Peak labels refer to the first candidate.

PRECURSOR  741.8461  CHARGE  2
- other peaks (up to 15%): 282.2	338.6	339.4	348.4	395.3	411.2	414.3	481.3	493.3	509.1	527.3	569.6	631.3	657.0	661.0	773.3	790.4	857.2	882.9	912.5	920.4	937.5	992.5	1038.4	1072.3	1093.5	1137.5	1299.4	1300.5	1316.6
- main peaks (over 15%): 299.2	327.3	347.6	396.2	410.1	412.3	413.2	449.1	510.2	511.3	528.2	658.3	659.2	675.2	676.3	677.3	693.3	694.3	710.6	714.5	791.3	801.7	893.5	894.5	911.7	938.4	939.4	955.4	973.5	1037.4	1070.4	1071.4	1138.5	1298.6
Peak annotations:
y2 or a2	299.2
y5^2+	347.6
y3-NH3 or y6-H2O^2+	396.2
b3-H2O	410.1
b3-H2O 13C	411.2
y3	413.2
y3 13C	414.3
y4-H2O or b4-NH3	510.2
b4	527.3
y4	528.2
y5	694.3
y6-H2O	791.3
b7-H2O	937.5
b7-NH3	938.4
b7	955.4
b8	1070.4
b8 13C	1071.4
b10	1298.6
b10 13C	1299.4
Leading candidate: YYTVFDR[Label:13C(6)15N(4)]DNNR[Label:13C(6)15N(4)], 99%
PTMs: a heavy SILAC label on R7 and a heavy SILAC label on R11
Formula: C52[13C]12H91N11[15N]8O21
Calculated mass: 1481.6802 Da
Precursor mass error: -1.7 ppm
Backbone bonds with an ion: 5 of 10
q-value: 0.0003
Protein match: Cathepsin D (CTSD, P07339)
Neutral mass: 1481.678 Da
Order not fixed by the main ion series: Y1-V4, F5-D6

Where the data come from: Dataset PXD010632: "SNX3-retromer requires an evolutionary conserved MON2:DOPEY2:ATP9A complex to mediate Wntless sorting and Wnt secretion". The sample originates from Homo sapiens. Enzyme: trypsin. Instrument and fragmentation method: LTQ Orbitrap Velos, CID. MS2 resolution: low (0.5 m/z tolerance).